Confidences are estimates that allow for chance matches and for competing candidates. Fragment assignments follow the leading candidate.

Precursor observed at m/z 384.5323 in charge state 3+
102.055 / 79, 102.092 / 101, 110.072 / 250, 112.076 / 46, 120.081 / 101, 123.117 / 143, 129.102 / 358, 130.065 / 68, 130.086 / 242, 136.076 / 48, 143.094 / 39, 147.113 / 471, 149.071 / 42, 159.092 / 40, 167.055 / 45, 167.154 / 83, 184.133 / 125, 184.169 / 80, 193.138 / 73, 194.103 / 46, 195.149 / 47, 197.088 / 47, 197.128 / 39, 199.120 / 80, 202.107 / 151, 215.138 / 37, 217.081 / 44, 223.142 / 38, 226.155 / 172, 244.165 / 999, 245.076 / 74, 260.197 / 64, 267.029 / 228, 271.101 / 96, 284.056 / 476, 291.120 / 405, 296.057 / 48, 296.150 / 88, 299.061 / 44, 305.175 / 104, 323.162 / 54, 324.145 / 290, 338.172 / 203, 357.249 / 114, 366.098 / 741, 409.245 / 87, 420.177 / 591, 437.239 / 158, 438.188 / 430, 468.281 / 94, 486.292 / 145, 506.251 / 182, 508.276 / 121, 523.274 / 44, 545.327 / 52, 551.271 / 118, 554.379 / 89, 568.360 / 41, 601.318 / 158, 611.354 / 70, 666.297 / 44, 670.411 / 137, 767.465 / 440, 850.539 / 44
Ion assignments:
147.113  y1
244.165  y2
357.249  y3
486.292  y4
601.318  y5
324.145  b2
438.188  b3
551.271  b4
666.297  b5
129.102  y1-18
130.086  y1-17
226.155  y2-18
468.281  y4-18
420.177  b3-18
296.150  a2
523.274  a4
102.055  imm. E
110.072  imm. H
159.092  imm. W
Peptide: HWNLDELPK
Probability: 99%
Alternative assignments: n/a
Modified residues: none
Chemical formula: C53H78N14O15
Mass error: -1.8 ppm
Matched intensity: 46%
Cleavages seen: 7 of 8
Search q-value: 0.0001
Protein's organism: Danio rerio
Observed mass: 1150.575 Da
Residues whose order the peaks leave open: H1-W2

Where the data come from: Organism(s): Danio rerio. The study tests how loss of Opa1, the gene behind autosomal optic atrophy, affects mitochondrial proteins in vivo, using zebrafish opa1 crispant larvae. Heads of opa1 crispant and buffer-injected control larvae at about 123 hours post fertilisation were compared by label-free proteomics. The protease here was trypsin. Acquisition instrument: Q Exactive. Fragment m/z values are singly charged equivalents where a charge could be assigned, and as recorded otherwise.